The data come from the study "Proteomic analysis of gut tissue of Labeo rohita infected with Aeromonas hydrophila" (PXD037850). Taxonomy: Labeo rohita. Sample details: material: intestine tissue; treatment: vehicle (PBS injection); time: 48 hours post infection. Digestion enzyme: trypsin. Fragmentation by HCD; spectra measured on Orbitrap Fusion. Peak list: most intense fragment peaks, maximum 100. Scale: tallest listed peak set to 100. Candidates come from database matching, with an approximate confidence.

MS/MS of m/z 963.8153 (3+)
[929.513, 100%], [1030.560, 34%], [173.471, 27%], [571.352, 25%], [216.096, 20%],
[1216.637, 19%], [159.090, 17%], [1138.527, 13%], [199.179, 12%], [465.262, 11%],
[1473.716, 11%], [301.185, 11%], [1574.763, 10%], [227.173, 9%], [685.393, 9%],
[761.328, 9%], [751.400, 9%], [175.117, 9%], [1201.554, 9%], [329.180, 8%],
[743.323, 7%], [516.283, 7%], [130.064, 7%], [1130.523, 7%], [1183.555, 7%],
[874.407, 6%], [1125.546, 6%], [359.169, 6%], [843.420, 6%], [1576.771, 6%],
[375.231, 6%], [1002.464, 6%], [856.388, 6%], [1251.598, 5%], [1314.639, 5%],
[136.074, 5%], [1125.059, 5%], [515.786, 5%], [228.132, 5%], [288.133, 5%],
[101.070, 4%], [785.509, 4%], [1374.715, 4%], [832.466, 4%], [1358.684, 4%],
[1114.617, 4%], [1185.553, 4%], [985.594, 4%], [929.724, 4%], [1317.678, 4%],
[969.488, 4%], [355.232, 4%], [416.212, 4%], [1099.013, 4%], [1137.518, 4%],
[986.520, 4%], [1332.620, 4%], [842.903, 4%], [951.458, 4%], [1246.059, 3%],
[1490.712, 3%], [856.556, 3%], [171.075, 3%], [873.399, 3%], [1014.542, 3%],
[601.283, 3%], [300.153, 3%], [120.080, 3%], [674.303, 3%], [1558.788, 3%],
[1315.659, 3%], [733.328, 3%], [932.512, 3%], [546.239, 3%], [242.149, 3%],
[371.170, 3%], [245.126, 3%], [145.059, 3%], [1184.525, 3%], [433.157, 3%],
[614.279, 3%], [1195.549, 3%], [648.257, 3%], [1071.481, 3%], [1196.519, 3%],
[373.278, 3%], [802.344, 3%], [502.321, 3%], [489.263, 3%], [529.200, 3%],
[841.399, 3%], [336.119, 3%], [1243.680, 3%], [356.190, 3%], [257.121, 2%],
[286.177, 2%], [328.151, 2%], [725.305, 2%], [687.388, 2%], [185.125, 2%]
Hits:
#1 SGAISDTELQQALSNGTWTPFNPVTVR | almost certain, 99%
PTMs: none; Molecular formula: C126H197N35O43; Explained intensity: 58%; Source protein: Programmed cell death protein 6 (ROHU_019437, A0A498MR44); Position in protein: 34-60; Precursor neutral mass: 2888.424 Da
Peak labels:
101.070 imm. Q
120.080 imm. F
145.059 b2
159.090 imm. W
175.117 y1
185.125 internal AI
216.096 b3
242.149 internal LQ
245.126 internal PF
257.121 internal QQ
286.177 y5++
288.133 internal TW
301.185 a4
329.180 b4
359.169 internal PFN
375.231 y3
416.212 b5
465.262 y8++
515.786 y9++
571.352 y5
614.279 b7-H2O
685.393 y6
733.328 a8
743.323 b8-H2O
761.328 b8
832.466 y7
856.388 b9-H2O
874.407 b9
929.513 y8
1002.464 b10
1030.560 y9
1130.523 b11
1183.555 b12-H2O
1184.525 b12-NH3
1201.554 b12
1216.637 y10
1314.639 b13
1317.678 y11
1374.715 y12